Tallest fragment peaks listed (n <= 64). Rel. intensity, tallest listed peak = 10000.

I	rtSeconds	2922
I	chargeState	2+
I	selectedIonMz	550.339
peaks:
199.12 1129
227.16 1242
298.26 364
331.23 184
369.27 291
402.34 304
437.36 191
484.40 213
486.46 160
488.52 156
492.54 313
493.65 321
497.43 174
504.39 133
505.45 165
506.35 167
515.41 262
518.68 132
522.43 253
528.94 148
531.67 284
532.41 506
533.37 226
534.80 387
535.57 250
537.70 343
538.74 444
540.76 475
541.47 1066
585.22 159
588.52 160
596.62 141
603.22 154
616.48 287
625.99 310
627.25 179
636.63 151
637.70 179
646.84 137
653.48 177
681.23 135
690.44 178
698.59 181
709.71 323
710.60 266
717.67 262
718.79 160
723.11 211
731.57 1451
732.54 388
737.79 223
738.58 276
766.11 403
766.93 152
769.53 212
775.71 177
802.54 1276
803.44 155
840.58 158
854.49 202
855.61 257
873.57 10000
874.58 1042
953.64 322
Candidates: {"LIAADTLAAIK": "99%"}
Mods: none; Monoisotopic mass: 1098.6649 Da; Intensity explained: 66%; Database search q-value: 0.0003; Stretches of unproven order: A9-I10
Peak identities: 199.12 (a2), 227.16 (b2), 298.26 (b3), 369.27 (b4), 402.34 (y4), 484.40 (b5), 515.41 (y5), 541.47 (prec-H2O++), 616.48 (y6), 731.57 (y7), 732.54 (y7 13C), 769.53 (b8), 802.54 (y8), 803.44 (y8 13C), 855.61 (y9-H2O), 873.57 (y9), 874.58 (y9 13C), 953.64 (b10)

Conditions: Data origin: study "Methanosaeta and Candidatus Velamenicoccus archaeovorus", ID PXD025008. Sample conditions: run type: fraction series; organism: Methanosaeta and Candidatus Velamenicoccus archaeovorus (enrichment culture); material: cells; medium: methanogenic medium with limonene as carbon source; extract: 10 000 S pellet (10kS cells); fraction: gel slice 10. Proteins were cut into peptides with trypsin. Run on LTQ Orbitrap Velos, fragmented with CID. Fragment m/z values are accurate only to about 0.5.